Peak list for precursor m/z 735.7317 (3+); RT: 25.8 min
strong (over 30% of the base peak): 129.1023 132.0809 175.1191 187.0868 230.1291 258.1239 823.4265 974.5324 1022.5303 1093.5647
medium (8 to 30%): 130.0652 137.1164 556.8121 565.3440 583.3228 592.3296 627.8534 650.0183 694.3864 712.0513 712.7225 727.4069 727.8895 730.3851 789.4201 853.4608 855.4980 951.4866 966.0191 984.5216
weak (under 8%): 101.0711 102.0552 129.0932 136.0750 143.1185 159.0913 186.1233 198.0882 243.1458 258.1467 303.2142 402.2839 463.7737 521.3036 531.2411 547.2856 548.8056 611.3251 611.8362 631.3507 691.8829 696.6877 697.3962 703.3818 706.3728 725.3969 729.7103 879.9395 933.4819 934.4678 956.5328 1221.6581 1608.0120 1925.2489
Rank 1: AWGGKKENLKAAQEEYVKR 0.99
Elemental formula: C98H157N29O29
Calculated monoisotopic mass: 2204.1702 Da
Precursor mass error: +1.4 ppm
Explained intensity: 64%
Bonds covered: 14 of 18
Protein: Fructose-bisphosphate aldolase A (ALDOA, P04075)
Position in protein: 313-331
Precursor neutral mass: 2204.173 Da
Peak assignments: y17(2+) 974.53; y9 1093.56; y1 175.12; y8 1022.53; a2 230.13; b2 258.12; y6 823.43; b10(2+) 556.81; y7 951.49; y14(2+) 853.46; y5 694.39; y18(3+) 712.05; b9 984.52; y4 565.34; b11(2+) 592.33; b11-H2O(2+) 583.32; b12(2+) 627.85; y17-NH3(2+) 966.02; y13(2+) 789.42; imm(W) 159.09; y10 1221.66; imm(Q) 101.07; y10(2+) 611.33; y7-NH3 934.47; y9(2+) 547.29; int GGK 243.15; y2 303.21; b13(2+) 691.88; int KE 258.15; int GK 186.12; imm(E) 102.06; y7-H2O 933.48; a9 956.53; imm(Y) 136.08; y3 402.28

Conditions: Organism: Homo sapiens. The sample: strain: MCF-7; material: cell lysate; method: SILAC, Q Exactive; silac pair: MCF-7 vs MCF-7 control. Proteolysis: trypsin. Fragmentation technique: HCD.